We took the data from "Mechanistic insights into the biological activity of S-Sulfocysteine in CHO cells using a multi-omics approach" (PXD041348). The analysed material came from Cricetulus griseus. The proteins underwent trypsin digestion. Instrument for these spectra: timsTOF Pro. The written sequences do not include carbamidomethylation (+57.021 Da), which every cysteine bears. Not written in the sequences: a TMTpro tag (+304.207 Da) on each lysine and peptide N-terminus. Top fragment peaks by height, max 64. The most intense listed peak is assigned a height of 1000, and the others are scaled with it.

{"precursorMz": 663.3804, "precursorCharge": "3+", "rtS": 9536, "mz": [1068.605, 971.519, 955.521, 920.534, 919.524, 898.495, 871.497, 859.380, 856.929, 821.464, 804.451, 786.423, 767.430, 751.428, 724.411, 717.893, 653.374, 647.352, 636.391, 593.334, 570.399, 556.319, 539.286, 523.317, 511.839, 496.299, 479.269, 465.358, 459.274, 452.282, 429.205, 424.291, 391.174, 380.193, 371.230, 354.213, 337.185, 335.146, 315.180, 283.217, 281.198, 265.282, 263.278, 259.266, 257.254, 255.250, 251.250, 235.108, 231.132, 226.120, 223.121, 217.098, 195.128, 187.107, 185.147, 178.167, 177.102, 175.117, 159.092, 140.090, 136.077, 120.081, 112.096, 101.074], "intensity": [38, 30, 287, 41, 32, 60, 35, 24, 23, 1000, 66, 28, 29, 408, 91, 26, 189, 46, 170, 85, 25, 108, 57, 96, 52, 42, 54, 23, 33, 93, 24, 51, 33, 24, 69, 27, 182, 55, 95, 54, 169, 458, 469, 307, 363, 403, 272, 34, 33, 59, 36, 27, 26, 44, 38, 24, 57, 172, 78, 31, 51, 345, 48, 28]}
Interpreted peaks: [(175.117, "y1 +R"), (459.274, "y4 +QGV"), (556.319, "y5 +P"), (653.374, "y6 +P"), (724.411, "y7 +A"), (821.464, "y8 +P"), (920.534, "y9 +V"), (452.282, "b1 +F"), (523.317, "b2 +A"), (751.428, "b4 +LD"), (898.495, "b5 +F"), (955.521, "b6 +G"), (1068.605, "b7 +L"), (539.286, "y5-NH3"), (424.291, "a1"), (226.120, "internal PQ"), (380.193, "internal PPQG"), (120.081, "Imm-F")]
Likeliest peptide: FALDFGLVPAPPQGVR - 99%
Mods: only the fixed ones
Monoisotopic mass: 1987.1216 Da
Precursor error: -1.1 ppm
Cleavages seen: 12 of 15
Measured neutral mass: 1987.119 Da
Residues whose order the peaks leave open: L3-D4, Q13-V15